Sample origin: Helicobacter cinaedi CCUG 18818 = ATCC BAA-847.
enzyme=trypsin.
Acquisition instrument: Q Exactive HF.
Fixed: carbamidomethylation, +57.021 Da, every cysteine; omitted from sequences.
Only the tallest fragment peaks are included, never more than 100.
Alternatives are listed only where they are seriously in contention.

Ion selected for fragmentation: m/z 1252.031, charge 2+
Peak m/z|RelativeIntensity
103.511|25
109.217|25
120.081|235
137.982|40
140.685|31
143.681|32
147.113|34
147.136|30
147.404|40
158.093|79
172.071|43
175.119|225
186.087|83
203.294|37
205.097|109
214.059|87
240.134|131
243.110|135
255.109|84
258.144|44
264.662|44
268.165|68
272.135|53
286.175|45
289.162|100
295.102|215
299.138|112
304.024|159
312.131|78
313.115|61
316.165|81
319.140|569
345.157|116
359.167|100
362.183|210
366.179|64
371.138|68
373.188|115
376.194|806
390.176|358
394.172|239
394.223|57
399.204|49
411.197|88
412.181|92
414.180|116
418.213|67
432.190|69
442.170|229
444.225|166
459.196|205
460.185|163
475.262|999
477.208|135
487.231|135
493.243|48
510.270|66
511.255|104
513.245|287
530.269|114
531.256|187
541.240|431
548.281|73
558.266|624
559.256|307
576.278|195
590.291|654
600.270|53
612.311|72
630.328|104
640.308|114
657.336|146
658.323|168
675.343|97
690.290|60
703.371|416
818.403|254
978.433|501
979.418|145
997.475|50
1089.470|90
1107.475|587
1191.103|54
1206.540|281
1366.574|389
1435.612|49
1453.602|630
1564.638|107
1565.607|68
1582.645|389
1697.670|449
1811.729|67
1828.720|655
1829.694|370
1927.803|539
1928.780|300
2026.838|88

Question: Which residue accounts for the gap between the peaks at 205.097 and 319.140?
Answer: The gap amounts to 114.043; the matching residue is asparagine (N) at residue mass 114.043.

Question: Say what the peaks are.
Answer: 120.08: immonium F, 158.09: y1-NH3, 172.07: GN internal, 175.12: y1, 186.09: NA internal, 205.10: b2, 240.13: ASV-H2O internal, 243.11: GNA internal, 258.14: ASV internal, 268.17: SVV-H2O internal, 272.14: y2-NH3, 286.18: SVV internal, 289.16: y2, 319.14: b3, 359.17: y3-NH3, 362.18: a4, 376.19: y3, 390.18: b4, 459.20: b5-H2O, 460.19: b5-NH3, 475.26: y4, 477.21: b5, 548.28: a6, 558.27: b6-H2O, 559.26: b6-NH3, 576.28: b6, 590.29: y5, 657.34: b7-H2O, 658.32: b7-NH3, 675.34: b7, 703.37: y6, 818.40: y7, 978.43: y8, 1089.47: y9-H2O, 1107.48: y9, 1206.54: y10, 1366.57: y11, 1453.60: y12, 1564.64: y13-H2O, 1565.61: y13-NH3, 1582.65: y13, 1697.67: y14, 1828.72: y15, 2026.84: y17

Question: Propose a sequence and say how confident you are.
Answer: {"FGNASVVMDESCVECDIDVSNR": 0.99}

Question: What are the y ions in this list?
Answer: y1, y2, y3, y4, y5, y6, y7, y8, y9, y10, y11, y12, y13, y14, y15 and y17.

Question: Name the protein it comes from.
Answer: Imidazoleglycerol-phosphate dehydratase (hisB, A0AAI8MQ64), residues 92 to 113.

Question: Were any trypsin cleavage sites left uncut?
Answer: It has none.